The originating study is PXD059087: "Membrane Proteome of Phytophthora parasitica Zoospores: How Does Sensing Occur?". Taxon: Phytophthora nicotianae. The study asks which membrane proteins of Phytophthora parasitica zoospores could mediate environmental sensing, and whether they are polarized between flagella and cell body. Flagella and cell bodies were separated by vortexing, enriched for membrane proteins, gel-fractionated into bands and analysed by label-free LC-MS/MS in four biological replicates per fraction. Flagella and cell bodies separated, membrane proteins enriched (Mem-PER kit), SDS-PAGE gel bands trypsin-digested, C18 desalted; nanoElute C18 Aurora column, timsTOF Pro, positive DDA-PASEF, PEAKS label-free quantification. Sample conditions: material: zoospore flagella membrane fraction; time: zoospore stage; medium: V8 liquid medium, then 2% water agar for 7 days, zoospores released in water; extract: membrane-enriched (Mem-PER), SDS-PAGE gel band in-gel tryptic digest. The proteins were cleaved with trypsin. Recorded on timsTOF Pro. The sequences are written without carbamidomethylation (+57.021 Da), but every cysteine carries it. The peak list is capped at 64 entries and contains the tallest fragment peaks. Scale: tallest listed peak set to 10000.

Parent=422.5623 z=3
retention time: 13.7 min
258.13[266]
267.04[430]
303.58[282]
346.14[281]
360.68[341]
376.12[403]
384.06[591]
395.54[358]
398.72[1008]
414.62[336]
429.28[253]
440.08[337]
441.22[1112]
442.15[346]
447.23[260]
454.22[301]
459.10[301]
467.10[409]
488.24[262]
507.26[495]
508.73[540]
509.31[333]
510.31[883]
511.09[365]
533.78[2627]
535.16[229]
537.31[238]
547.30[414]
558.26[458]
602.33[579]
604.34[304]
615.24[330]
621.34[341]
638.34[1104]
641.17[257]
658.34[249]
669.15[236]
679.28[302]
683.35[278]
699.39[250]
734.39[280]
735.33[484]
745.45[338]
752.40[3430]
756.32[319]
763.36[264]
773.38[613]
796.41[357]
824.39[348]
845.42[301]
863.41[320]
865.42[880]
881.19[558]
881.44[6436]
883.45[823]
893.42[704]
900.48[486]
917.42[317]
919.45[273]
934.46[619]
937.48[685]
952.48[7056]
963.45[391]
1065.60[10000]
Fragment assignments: {"509.31": "y4", "752.40": "y6 +NE", "881.44": "y7 +E", "441.22": "y7(2+)", "952.48": "y8 +A", "734.39": "y6-H2O", "934.46": "y8-H2O"}
Likeliest peptide: SLLAENESFKK 95%
Error: -1.0 ppm
Measured neutral mass: 1264.665 Da
Order taken from the database: S1-L3, N6-E7, S8-K11